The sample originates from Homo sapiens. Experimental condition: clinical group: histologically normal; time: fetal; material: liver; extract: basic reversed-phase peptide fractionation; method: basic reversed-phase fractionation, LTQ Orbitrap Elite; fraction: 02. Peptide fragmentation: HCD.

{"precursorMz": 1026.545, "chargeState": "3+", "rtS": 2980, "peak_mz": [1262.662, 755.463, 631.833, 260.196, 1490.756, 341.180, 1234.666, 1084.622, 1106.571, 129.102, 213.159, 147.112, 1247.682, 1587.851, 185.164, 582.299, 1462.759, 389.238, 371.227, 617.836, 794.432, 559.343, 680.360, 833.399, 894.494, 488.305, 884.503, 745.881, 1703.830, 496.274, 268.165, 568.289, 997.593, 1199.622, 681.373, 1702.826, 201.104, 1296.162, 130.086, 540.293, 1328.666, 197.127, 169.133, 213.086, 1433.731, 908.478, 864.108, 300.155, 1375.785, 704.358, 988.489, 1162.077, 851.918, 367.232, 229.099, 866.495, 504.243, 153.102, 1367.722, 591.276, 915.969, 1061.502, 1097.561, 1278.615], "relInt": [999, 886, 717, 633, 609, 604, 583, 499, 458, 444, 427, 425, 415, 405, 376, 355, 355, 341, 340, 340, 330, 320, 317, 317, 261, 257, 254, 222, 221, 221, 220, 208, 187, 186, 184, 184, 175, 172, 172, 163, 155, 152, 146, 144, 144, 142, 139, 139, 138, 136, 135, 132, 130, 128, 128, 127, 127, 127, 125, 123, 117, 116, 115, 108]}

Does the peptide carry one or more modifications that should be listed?
No modifications to list.

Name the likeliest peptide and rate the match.
VLMSHLGRPDGVPMPDKYSLEPVAVELK
Confidence in the match: 99%

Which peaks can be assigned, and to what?
y1-H2O+ 129.10 | y1-NH3+ 130.09 | y1+ 147.11 | internal-VP-CO 169.13 | a2+ 185.16 | internal-VP 197.13 | internal-PM-CO 201.10 | internal-PD 213.09 | b2+ 213.16 | internal-PM 229.10 | y2+ 260.20 | internal-PVA 268.17 | internal-AVE 300.16 | internal-PDK 341.18 | internal-PVAV 367.23 | y3-H2O+ 371.23 | y3+ 389.24 | y4+ 488.31 | b9++ 496.27 | internal-PDKY 504.24 | a5+ 540.29 | y5+ 559.34 | b5+ 568.29 | b11++ 582.30 | internal-PDKYS 591.28 | b12++ 631.83 | b13++ 680.36 | b6+ 681.37 | internal-PDKYSL 704.36 | b14++ 745.88 | y7+ 755.46 | y14++ 794.43 | b16++ 851.92 | y8-H2O+ 866.50 | y8+ 884.50 | b8+ 894.49 | y16++ 908.48 | b17++ 915.97 | b18-H2O++ 988.49 | y9+ 997.59 | y10+ 1084.62 | b20++ 1097.56 | b10+ 1106.57 | b21++ 1162.08 | a12+ 1234.67 | y11+ 1247.68 | b12+ 1262.66 | y12+ 1375.79 | a14+ 1462.76 | b14+ 1490.76 | y14+ 1587.85 | b16+ 1702.83 | b16+ 13C 1703.83